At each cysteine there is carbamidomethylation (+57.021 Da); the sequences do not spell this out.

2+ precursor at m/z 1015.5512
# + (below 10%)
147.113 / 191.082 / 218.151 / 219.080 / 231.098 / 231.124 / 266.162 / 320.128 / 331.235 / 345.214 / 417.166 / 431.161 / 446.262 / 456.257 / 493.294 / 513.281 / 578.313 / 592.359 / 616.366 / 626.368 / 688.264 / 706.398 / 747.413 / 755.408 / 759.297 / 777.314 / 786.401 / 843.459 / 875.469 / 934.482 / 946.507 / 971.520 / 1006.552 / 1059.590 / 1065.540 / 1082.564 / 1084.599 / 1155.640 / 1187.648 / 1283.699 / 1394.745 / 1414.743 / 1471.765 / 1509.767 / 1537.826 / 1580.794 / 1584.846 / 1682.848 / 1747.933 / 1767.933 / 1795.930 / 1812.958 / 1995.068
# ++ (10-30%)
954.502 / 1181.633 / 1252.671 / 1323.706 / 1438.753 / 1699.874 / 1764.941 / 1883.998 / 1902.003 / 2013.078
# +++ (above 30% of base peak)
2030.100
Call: KHNLVNHQLAQMGLDLAK
Estimated probability: 0.99
Mods: none
Theoretical neutral mass: 2029.0891 Da
Mass error: -0.6 ppm
Matched intensity: 64%
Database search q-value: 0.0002
Species: Streptomyces rimosus
Measured neutral mass: 2029.088 Da
Peak assignments:
147.11  y1
218.15  y2
331.24  y3
446.26  y4
616.37  y6
747.41  y7
875.47  y8
946.51  y9
1059.59  y10
1187.65  y11
1438.75  y13
1537.83  y14
1764.94  y16
1902.00  y17
266.16  b2
493.29  b4
592.36  b5
706.40  b6
843.46  b7
971.52  b8
1084.60  b9
1155.64  b10
1283.70  b11
1414.74  b12
1471.77  b13
1584.85  b14
1699.87  b15
1812.96  b16
1884.00  b17
1747.93  y16-NH3
1682.85  b15-NH3
1795.93  b16-NH3
1006.55  parent-H2O++
2030.10  parent

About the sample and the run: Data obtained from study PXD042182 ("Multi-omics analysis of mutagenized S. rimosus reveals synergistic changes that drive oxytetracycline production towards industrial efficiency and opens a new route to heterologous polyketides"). The sample analysed here came from Streptomyces rimosus subsp. rimosus. Sample details: material: cells. Protein digestion was performed with trypsin. Spectrometer: Q Exactive HF. Where isotope peaks gave a fragment's charge, it was converted to its singly charged m/z.